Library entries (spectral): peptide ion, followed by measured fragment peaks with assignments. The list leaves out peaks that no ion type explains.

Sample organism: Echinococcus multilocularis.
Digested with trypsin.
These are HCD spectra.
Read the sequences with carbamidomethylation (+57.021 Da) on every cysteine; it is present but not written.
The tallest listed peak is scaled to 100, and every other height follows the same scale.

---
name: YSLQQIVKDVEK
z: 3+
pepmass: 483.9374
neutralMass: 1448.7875
x: [101.071, 129.103, 130.087, 136.076, 147.113, 223.108, 251.103, 258.145, 276.155, 329.181, 341.220, 343.195, 370.210, 375.224, 457.243, 471.270, 472.241, 490.250, 534.808, 535.301, 618.349, 643.870, 717.416, 830.501, 940.543, 941.522, 958.551, 1069.592, 1086.617]
h: [9, 26, 10, 100, 13, 15, 4, 3, 4, 3, 2, 2, 4, 5, 2, 3, 2, 6, 7, 9, 7, 3, 11, 6, 2, 3, 7, 2, 2]
ion: ["immonium Q", "y1-H2O", "y1-NH3", "immonium Y", "y1", "a2", "b2", "y2-H2O", "y2", "internal SLQ", "internal QIV", "internal VKD", "internal LQQ", "y3", "internal SLQQ", "y8-NH3++", "y4-H2O", "y4", "y9-H2O++", "y9-NH3++", "y5", "y11++", "y6", "y7", "y8-H2O", "y8-NH3", "y8", "y9-NH3", "y9"]
Confidence: secure

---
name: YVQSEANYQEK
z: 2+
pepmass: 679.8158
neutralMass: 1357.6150
x: [101.071, 102.056, 129.103, 130.086, 136.076, 147.113, 183.076, 186.087, 188.103, 198.088, 199.072, 201.087, 216.098, 217.081, 228.134, 235.144, 240.097, 250.118, 258.108, 258.145, 263.139, 276.156, 278.113, 292.129, 297.120, 315.128, 327.129, 345.141, 349.151, 373.187, 386.204, 387.187, 391.197, 402.164, 404.213, 406.171, 421.171, 539.744, 550.254, 567.277, 664.292, 752.358, 863.392, 864.377, 881.402, 950.414, 951.409, 968.431, 1078.482, 1079.467, 1096.491]
h: [25, 7, 8, 4, 100, 7, 1, 3, 2, 6, 5, 2, 5, 2, 5, 94, 1, 2, 4, 9, 19, 7, 2, 4, 3, 2, 3, 2, 3, 1, 8, 11, 5, 3, 9, 3, 2, 12, 1, 16, 4, 19, 2, 2, 9, 2, 3, 27, 6, 17, 8]
ion: ["immonium Q", "immonium E", "y1-H2O", "y1-NH3", "immonium Y", "y1", "internal EA-H2O", "internal AN", "internal QS-CO", "internal QS-H2O", "internal SE-H2O", "internal EA", "internal QS", "internal SE", "internal VQ", "a2", "internal QE-H2O", "internal NY-CO", "internal QE", "y2-H2O", "b2", "y2", "internal NY", "internal YQ", "internal EAN-H2O", "internal EAN", "internal QSE-H2O", "internal QSE", "internal ANY", "b3-H2O", "y3-H2O", "y3-NH3", "b3", "internal SEAN", "y3", "internal NYQ", "internal YQE", "y9-H2O++", "y4-NH3", "y4", "y5-NH3", "y6", "y7-H2O", "y7-NH3", "y7", "y8-H2O", "y8-NH3", "y8", "y9-H2O", "y9-NH3", "y9"]
Confidence: secure

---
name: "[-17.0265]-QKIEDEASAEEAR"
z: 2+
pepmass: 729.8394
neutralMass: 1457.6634
x: [102.056, 158.093, 175.119, 201.087, 215.141, 217.082, 222.124, 240.134, 243.136, 245.078, 246.156, 259.093, 325.226, 335.208, 353.218, 375.200, 417.164, 454.269, 464.255, 482.261, 534.234, 575.277, 579.279, 597.290, 662.310, 720.839, 733.347, 862.392, 977.416, 1088.453, 1106.461, 1219.543]
h: [9, 12, 92, 5, 11, 7, 26, 100, 10, 6, 39, 7, 12, 42, 55, 18, 5, 7, 5, 24, 6, 21, 6, 18, 59, 13, 74, 68, 85, 20, 81, 29]
ion: ["immonium E", "y1-NH3", "y1", "internal EA", "internal IE-CO", "internal ED-CO", "b2-H2O", "b2", "internal IE", "internal ED", "y2", "internal EE", "a3", "b3-H2O", "b3", "y3", "internal SAEE", "a4", "b4-H2O", "b4", "b10-NH3++", "y5", "b5-H2O", "b5", "y6", "p-H2O++", "y7", "y8", "y9", "y10-H2O", "y10", "y11"]
Confidence: secure

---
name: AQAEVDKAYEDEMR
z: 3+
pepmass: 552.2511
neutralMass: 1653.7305
x: [136.076, 158.092, 172.109, 175.119, 183.077, 200.103, 306.158, 414.233, 435.201, 521.234, 550.229, 578.753, 628.278, 661.258, 679.267, 692.807, 728.320, 783.845, 842.335, 913.374, 1041.467, 1156.490]
h: [28, 8, 5, 43, 61, 61, 46, 8, 30, 8, 22, 12, 10, 7, 32, 7, 17, 10, 78, 100, 24, 25]
ion: ["immonium Y", "y1-NH3", "a2", "y1", "b2-NH3", "b2", "y2", "internal VDKA", "y3", "y8++", "y4", "y9++", "y10++", "y5-H2O", "y5", "y11++", "y12++", "y13-NH3++", "y6", "y7", "y8", "y9"]
Confidence: secure

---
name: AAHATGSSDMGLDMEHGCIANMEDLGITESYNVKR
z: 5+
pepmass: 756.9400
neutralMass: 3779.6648
x: [261.092, 262.129, 272.158, 280.141, 286.139, 303.214, 351.177, 376.118, 383.715, 390.667, 399.226, 399.674, 452.224, 490.160, 493.706, 498.758, 509.246, 516.325, 555.302, 578.270, 583.812, 596.273, 640.355, 665.290, 679.391, 683.302, 697.863, 766.419, 780.320, 798.336, 827.907, 884.925, 894.733, 895.466, 914.860, 915.356, 951.438, 968.385, 971.395, 978.506, 986.400, 996.510, 1006.909, 1063.935, 1109.595, 1166.614, 1279.709, 1394.727, 1523.767]
h: [6, 6, 5, 32, 20, 8, 27, 12, 6, 6, 10, 10, 16, 8, 5, 21, 11, 8, 9, 8, 22, 10, 14, 10, 14, 5, 11, 38, 13, 69, 5, 6, 5, 35, 11, 16, 9, 8, 6, 5, 28, 100, 7, 5, 17, 51, 12, 13, 6]
ion: ["internal ME", "b3-H2O", "internal GIT", "b3", "internal GLD", "y2", "b4", "internal DME", "y6++", "b9-H2O++", "internal DLGI", "b9++", "b5", "internal NMED", "b11++", "y8++", "b6", "y4", "y9++", "b7-H2O", "y10++", "b7", "y11++", "b8-H2O", "y5", "b8", "y12++", "y6", "b9-H2O", "b9", "y14++", "y15++", "y23+++", "y7", "b18++", "b18++ isotope", "y25+++", "b11-H2O", "b19++", "y8-H2O", "b11", "y8", "b20++", "b21++", "y9", "y10", "y11", "y12", "y13"]
Confidence: secure